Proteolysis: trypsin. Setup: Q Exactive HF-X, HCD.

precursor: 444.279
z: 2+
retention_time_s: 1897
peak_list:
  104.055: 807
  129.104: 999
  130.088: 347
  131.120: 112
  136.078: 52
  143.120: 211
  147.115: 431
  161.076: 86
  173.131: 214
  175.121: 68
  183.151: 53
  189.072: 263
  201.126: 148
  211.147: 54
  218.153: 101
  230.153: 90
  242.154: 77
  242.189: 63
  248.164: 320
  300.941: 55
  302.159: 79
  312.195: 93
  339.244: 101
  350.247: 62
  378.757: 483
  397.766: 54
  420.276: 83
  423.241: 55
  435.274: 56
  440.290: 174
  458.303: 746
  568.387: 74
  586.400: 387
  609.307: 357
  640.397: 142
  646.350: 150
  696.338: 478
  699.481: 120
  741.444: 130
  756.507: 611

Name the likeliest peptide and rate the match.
{"MGIKPITK": "confident, 99%"}

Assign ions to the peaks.
147.115 y1; 248.164 y2; 458.303 y4; 586.400 y5; 699.481 y6; 350.247 y6 2+; 756.507 y7; 378.757 y7 2+; 189.072 b2; 302.159 b3; 640.397 b6; 741.444 b7; 129.104 y1-H2O; 130.088 y1-NH3; 230.153 y2-H2O; 440.290 y4-H2O; 568.387 y5-H2O; 161.076 a2; 435.274 precursor-H2O 2+; 183.151 int. PI-CO; 211.147 int. PI; 242.189 int. IK; 312.195 int. PIT; 339.244 int. IKP; 104.055 M immonium

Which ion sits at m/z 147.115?
m/z 147.115 is assigned as y1, that is, the last residue (K), charge 1+.